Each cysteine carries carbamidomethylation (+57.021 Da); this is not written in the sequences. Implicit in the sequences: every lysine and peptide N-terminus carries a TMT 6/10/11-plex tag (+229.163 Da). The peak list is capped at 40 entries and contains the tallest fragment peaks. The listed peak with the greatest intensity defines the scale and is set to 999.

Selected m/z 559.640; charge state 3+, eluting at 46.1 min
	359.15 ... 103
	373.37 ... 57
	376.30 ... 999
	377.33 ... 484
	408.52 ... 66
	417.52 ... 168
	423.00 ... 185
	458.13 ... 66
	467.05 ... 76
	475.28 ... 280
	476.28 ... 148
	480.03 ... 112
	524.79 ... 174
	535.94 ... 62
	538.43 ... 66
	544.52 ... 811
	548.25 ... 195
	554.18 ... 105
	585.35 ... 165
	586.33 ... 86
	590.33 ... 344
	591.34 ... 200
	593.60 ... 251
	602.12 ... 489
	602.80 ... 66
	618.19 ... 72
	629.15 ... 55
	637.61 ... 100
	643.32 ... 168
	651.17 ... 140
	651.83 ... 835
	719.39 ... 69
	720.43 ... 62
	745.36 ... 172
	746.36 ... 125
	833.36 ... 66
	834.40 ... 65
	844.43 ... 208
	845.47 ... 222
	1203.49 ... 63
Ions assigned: y1 376.30, y2 475.28, y3 590.33, y4 719.39, y5 833.36, y5++ 417.52, y6++ 467.05, b3 585.35, b4 745.36, b4++ 373.37, b5 844.43, b5++ 423.00, b6++ 480.03, b7++ 544.52, b8++ 602.12, y1-NH3 359.15, b9++ or y9-H2O++ 651.17
Best candidate: QNLCVNEDVK
Match probability: 99%
Elemental formula: C65[13C]8H123N17[15N]2O23S
Calculated monoisotopic mass: 1675.8969 Da
Explained intensity: 54%
Cleavages seen: 7 of 9
Measured neutral mass: 1675.898 Da
Order not shown by the fragments: Q1-L3

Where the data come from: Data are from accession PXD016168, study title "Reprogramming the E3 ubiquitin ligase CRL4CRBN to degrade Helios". The biological source of the sample is Homo sapiens. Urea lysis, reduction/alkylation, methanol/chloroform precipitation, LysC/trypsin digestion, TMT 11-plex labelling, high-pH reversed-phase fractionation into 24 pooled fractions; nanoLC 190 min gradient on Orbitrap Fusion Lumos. Sample details: run type: fraction series; strain: Jurkat; material: cells; health: T-cell acute lymphoblastic leukemia cell line; time: 4 hours; tmt channels: vehicle (DMSO) x3, ALV1 1 µM, ALV2 1 µM; fraction: 5. The proteins underwent trypsin digestion. The measurements used Orbitrap Fusion Lumos as the mass spectrometer and CID for fragmentation. Fragment tolerance: 0.5 m/z.